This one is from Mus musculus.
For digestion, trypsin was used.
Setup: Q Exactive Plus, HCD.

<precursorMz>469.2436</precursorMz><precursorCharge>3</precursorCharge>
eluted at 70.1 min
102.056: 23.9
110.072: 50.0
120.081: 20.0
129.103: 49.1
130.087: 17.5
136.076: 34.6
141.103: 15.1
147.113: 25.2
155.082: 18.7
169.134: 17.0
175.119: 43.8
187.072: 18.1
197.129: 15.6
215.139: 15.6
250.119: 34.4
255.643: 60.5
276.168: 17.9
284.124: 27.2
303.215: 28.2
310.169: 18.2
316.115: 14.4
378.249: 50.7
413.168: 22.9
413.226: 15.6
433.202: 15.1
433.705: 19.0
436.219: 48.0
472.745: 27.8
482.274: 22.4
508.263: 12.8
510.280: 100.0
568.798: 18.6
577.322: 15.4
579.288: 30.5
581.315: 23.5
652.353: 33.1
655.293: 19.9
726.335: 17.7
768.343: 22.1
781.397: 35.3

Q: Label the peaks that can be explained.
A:
510.280,y4
255.643,y4²⁺
110.072,immonium H
436.219,y12³⁺
175.119,y1
781.397,y7
652.353,y6
284.124,int PGE
102.056,immonium E
581.315,y5
413.168,int PGEE
655.293,int PGEEIE
276.168,y2
169.134,a2
197.129,b2
413.226,y3
316.115,int GEE

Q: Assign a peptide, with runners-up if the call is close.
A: VPGEEIEAAPHTR (prob. 0.99)